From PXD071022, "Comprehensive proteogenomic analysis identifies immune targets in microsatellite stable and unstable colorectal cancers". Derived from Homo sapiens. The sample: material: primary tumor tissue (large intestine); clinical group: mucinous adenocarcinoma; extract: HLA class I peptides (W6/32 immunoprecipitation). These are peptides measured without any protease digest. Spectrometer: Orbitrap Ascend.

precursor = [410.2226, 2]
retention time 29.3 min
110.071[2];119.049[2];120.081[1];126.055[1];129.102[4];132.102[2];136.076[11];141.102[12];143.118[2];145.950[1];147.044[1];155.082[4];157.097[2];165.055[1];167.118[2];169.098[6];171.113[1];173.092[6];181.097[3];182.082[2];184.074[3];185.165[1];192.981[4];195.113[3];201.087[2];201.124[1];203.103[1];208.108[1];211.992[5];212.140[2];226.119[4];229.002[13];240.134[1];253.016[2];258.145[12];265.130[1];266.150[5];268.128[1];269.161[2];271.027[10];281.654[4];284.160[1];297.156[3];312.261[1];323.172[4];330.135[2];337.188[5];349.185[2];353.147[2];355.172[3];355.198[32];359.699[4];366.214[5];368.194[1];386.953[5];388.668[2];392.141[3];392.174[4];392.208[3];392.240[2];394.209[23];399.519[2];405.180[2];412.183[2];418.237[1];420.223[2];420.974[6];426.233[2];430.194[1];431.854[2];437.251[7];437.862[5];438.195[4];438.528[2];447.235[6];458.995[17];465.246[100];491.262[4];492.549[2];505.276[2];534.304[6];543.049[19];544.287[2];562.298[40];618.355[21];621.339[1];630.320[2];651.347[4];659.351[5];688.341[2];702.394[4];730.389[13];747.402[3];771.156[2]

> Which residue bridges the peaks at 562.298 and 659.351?
A gap of 97.053 fits proline (P), residue mass 97.053.

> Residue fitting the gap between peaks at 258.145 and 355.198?
Delta = 97.053; match: proline (P) (residue mass 97.053).

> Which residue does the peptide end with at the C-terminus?
Alanine (A)

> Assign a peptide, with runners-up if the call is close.
* APPGAAPPAA (secure, 98%)

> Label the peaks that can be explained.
{"141.10": "a2", "155.08": "internal-PG", "167.12": "internal-PP-28", "169.10": "b2", "195.11": "internal-PP", "226.12": "internal-PGA", "240.13": "y3-18", "258.15": "y3", "266.15": "b3", "297.16": "internal-PGAA", "323.17": "b4", "337.19": "y4-18", "355.20": "y4", "366.21": "a5", "394.21": "b5", "426.23": "y5", "437.25": "a6", "447.24": "b6-18", "465.25": "b6", "491.26": "internal-PPGAAP", "534.30": "a7", "544.29": "b7-18", "562.30": "b7", "651.35": "y8", "659.35": "b8", "702.39": "a9", "730.39": "b9"}

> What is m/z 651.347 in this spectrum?
Assignment for m/z 651.347: y8, i.e. the last 8 residues (PGAAPPAA), charge 1+.